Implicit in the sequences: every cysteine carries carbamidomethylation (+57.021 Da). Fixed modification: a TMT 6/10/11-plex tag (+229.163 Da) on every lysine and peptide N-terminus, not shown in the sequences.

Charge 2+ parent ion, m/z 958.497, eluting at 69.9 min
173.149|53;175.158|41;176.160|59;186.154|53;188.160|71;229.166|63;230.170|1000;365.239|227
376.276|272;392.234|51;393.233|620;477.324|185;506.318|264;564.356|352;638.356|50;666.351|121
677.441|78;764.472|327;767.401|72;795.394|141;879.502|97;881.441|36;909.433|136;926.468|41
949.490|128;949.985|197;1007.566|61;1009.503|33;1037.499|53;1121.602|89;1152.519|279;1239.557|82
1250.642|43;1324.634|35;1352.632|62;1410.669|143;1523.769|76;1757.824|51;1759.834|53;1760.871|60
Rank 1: YICENQDSISTK (prob. 99%)
Mods: only the fixed ones
Elemental formula: C76[13C]8H136N18[15N]2O28S
Intensity explained: 90%
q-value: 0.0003
From protein: Albumin (ALB, P49064)
Protein's organism: Felis catus
Precursor neutral mass: 1914.979 Da
Residues the ladder does not order: none
Fragment assignments:
230.170 → cleaved tag
365.239 → a1
376.276 → y1
393.233 → b1
477.324 → y2
506.318 → b2
564.356 → y3
638.356 → a3
666.351 → b3
677.441 → y4
764.472 → y5
767.401 → a4
795.394 → b4
879.502 → y6
881.441 → a5
909.433 → b5
949.490 → p-H2O^2
949.985 → p-NH3^2
1007.566 → y7
1009.503 → a6
1037.499 → b6
1121.602 → y8
1152.519 → b7
1239.557 → b8
1250.642 → y9
1324.634 → a9
1352.632 → b9
1410.669 → y10
1523.769 → y11

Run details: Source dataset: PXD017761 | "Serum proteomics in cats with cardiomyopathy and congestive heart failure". Sample from Felis catus. Experimental condition: material: serum. Protease: trypsin. The instrument used was Q Exactive.